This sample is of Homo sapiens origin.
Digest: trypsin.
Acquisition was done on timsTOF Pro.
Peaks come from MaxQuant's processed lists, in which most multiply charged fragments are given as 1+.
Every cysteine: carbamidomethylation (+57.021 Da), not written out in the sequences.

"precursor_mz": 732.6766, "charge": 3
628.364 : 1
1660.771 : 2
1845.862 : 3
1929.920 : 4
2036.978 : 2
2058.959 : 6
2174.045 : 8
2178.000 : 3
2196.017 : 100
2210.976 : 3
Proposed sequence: HESENLYSIACDKPQQVR + a sodium ion in place of a proton (+21.982 Da) (site open) [25%]
Precursor neutral mass: 2195.008 Da
Labelled peaks:
m/z 1929.920: y16
m/z 2058.959: y17
m/z 2196.017: p